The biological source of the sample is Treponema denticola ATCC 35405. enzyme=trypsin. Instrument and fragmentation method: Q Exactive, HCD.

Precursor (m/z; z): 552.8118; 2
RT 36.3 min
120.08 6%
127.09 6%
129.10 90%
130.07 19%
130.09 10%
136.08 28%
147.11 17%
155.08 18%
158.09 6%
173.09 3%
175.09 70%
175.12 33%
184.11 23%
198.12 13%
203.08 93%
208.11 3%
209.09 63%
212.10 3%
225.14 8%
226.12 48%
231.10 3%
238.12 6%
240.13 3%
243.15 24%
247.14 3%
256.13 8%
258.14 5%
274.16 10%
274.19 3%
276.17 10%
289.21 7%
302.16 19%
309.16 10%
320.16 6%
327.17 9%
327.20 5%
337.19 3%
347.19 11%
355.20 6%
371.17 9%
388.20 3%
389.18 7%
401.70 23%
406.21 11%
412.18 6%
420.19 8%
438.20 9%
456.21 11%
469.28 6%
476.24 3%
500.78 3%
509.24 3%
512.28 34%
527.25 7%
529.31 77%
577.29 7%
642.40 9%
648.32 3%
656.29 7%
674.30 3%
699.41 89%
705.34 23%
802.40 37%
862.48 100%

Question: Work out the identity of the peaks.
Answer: y1 (175.12), y2 (274.19), y5 (529.31), y6 (642.40), y7 (699.41), y8 (862.48), b2 (243.15), b3 (406.21), b6++ (337.19), y1-NH3 (158.09), y5-NH3 (512.28), b2-H2O (225.14), b2-NH3 (226.12), b3-H2O (388.20), b3-NH3 (389.18), int(PGT-H2O) (238.12), int(GTV-H2O) (240.13), int(PGT) (256.13), int(GTV) (258.14), int(PGTV) (355.20), immonium Y (136.08)

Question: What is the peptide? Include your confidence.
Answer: NKYGIPGTVR 99%
Apparently also in the isolation window: MAVPGATEAEK/2 at m/z 552.27, with y1 (147.11), b2 (203.08), b3 (302.16), y3 (347.19), y4 (476.24), y5 (577.29), y6 (648.32), y7 (705.34), y8 (802.40)